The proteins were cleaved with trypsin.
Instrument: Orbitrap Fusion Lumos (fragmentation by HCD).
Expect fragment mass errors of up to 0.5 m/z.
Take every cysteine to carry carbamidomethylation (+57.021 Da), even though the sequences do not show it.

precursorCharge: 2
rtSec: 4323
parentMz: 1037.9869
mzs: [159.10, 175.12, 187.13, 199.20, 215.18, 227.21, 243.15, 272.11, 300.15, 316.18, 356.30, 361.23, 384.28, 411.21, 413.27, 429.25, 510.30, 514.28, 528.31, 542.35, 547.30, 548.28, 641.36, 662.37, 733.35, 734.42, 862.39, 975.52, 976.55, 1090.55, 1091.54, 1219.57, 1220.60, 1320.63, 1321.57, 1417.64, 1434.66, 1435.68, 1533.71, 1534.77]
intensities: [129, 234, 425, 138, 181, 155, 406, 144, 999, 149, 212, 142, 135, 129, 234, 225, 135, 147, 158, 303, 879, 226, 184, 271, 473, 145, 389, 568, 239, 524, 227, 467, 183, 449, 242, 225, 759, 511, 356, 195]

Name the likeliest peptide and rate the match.
  GEILEVNTEDLEADWWR | 99%

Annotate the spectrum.
y1 at 175.12; b2 at 187.13; a3 at 272.11; b3 at 300.15; y2 at 361.23; b4 at 413.27; a5 at 514.28; b5 at 542.35; y3 at 547.30; y3 M+1 at 548.28; b6 at 641.36; y4 at 662.37; y5 at 733.35; y5 M+1 at 734.42; y6 at 862.39; y7 at 975.52; y7 M+1 at 976.55; y8 at 1090.55; y8 M+1 at 1091.54; y9 at 1219.57; y9 M+1 at 1220.60; y10 at 1320.63; y10 M+1 at 1321.57; y11-17 at 1417.64; y11 at 1434.66; y11 M+1 at 1435.68; y12 at 1533.71; y12 M+1 at 1534.77

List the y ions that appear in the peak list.
y1, y2, y3, y4, y5, y6, y7, y8, y9, y10, y11 and y12.

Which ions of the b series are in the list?
b2, b3, b4, b5 and b6.

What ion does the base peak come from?
m/z 300.15 represents b3, namely the first 3 residues (GEI), charge 1+.